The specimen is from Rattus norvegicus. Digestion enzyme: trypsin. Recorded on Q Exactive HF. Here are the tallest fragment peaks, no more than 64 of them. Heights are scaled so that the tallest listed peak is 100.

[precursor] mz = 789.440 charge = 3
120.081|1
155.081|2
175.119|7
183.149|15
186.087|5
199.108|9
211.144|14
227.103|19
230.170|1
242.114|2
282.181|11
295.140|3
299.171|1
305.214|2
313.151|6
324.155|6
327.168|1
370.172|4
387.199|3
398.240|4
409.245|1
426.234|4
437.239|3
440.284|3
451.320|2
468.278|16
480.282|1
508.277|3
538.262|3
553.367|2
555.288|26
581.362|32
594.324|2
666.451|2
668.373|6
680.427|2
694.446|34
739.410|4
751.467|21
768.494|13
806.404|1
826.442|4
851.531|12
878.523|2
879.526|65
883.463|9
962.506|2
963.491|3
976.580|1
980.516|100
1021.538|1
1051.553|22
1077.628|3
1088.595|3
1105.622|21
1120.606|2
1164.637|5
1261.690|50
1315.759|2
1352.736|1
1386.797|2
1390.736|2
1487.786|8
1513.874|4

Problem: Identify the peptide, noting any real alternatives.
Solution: {"(tmtpro)-YLLGQPEPLAPGSALPAPDR": "confident, 99%"}

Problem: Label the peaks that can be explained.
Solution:
| m/z | ion |
|---|---|
| 980.516 | y_10 |
| 879.526 | b_5 |
| 1261.690 | y_13 |
| 694.446 | b_3 |
| 581.362 | b_2 |
| 555.288 | y_5 |
| 1051.553 | y_11 |
| 751.467 | b_4 |
| 1105.622 | b_7 |
| 227.103 | int(PE) |
| 468.278 | b_1 |
| 183.149 | int(PL-CO) |
| 211.144 | int(PL) |
| 851.531 | a_5 |
| 282.181 | int(PLA) |
| 883.463 | y_9 |
| 199.108 | int(PE-CO) |
| 1487.786 | y_15 |
| 175.119 | y_1 |
| 324.155 | int(PEP) |
| 313.151 | int(APGS) |
| 668.373 | y_6 |
| 1164.637 | y_12 |
| 186.087 | int(GQ) |
| 826.442 | y_8 |
| 739.410 | y_7 |
| 426.234 | int(PGSAL) |
| 370.172 | y_3-NH3 |
| 538.262 | y_5-NH3 |
| 387.199 | y_3 |
| 1077.628 | a_7 |
| 437.239 | int(PEPL) |
| 440.284 | a_1 |
| 1088.595 | b_7-NH3 |
| 963.491 | y_10-NH3 |
| 508.277 | int(PEPLA) |
| 1386.797 | b_10 |
| 962.506 | y_10-H2O |
| 242.114 | int(PGS) |
| 553.367 | a_2 |
| 666.451 | a_3 |
| 155.081 | int(PG) |
| 305.214 | intact tag |
| 1390.736 | y_14 |
| 1315.759 | b_9 |
| 976.580 | b_6 |
| 299.171 | int(LGQ) |

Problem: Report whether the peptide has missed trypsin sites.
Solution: There are none.